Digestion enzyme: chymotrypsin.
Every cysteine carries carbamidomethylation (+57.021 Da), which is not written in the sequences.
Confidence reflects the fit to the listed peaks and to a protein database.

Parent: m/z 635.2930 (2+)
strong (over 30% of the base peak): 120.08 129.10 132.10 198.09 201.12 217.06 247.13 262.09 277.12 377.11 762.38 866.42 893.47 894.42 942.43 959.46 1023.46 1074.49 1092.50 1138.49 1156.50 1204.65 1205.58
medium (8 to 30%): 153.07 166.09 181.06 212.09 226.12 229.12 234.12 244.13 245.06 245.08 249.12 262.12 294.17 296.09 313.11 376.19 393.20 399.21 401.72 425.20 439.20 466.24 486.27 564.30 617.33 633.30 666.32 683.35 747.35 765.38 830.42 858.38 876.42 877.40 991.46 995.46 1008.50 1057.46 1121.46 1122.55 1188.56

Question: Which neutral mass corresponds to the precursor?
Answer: Evaluating 2 × (m/z − 1.00728) gives 1268.571 Da.

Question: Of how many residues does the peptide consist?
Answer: It contains 10 residues.

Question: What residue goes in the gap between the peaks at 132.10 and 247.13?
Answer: A difference of 115.03 is observed; it matches aspartate (D), residue mass 115.03.

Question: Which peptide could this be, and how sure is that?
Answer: M(+15.99)NDKKNFEDL (confidence 99%)

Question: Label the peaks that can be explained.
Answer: y1 = 132.10; y2 = 247.13; y6 = 765.38; y7 = 893.47; y8 = 1008.50; y9 = 1122.55; b2 = 262.09; b3 = 377.11; b5 = 633.30; b6 = 747.35; b7 = 894.42; b8 = 1023.46; b9 = 1138.49; y2-H2O = 229.12; b2-CH4SO = 198.09; b2-NH3 = 245.06; b3-CH4SO = 313.11; b6-CH4SO = 683.35; b7-CH4SO = 830.42; b7-NH3^2 = 439.20; b8-CH4SO = 959.46; b9-CH4SO = 1074.49; b9-NH3 = 1121.46; a7 = 866.42; a8 = 995.46; int. NDKK = 486.27; imm F = 120.08

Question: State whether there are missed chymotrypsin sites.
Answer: missed=1; after F7.